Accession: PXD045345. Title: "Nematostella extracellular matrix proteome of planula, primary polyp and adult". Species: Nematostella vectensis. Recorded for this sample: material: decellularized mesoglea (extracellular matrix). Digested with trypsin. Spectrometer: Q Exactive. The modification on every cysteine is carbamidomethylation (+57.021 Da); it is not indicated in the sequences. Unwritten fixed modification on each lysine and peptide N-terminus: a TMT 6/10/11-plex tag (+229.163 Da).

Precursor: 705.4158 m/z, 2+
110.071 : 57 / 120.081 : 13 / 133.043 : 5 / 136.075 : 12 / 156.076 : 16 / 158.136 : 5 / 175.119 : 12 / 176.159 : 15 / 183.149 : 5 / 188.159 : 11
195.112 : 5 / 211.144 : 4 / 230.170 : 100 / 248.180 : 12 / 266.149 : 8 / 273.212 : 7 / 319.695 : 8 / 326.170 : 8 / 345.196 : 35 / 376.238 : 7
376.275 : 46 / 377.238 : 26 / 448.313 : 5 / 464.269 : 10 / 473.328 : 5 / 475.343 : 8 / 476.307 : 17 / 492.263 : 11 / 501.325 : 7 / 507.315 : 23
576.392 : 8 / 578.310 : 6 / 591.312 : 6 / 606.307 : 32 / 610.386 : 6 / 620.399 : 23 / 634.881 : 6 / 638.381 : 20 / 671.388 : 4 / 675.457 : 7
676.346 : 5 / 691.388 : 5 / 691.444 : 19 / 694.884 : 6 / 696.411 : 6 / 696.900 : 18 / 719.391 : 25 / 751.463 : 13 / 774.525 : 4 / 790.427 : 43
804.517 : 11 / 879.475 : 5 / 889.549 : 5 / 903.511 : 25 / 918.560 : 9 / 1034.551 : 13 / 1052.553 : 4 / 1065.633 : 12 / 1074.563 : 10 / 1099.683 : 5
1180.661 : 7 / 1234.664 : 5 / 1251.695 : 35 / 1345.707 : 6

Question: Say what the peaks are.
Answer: {"immonium F": 120.081, "tag ion": 230.170, "b1": 345.196, "y1": 376.275, "a2": 464.269, "b2": 492.263, "y2": 507.315, "a3": 578.310, "b3": 606.307, "y3": 620.399, "parent-H2O++": 696.411, "parent-NH3++": 696.900, "b4": 719.391, "b5": 790.427, "y5": 804.517, "b6": 903.511, "y6": 918.560, "b7": 1034.551, "y7": 1065.633}

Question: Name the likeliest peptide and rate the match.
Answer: DFNLALMK, secure, 99%

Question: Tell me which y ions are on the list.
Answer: y1, y2, y3, y5, y6 and y7.

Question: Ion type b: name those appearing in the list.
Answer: b1, b2, b3, b4, b5, b6 and b7.

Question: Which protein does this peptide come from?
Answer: RIB43A-like with coiled-coils protein 2 (NEMVEDRAFT_v1g233903, A7RFW4), residues 216 to 223.

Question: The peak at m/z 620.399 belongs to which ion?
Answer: Identity of m/z 620.399: y3 - the last 3 residues (LMK), charge 1+.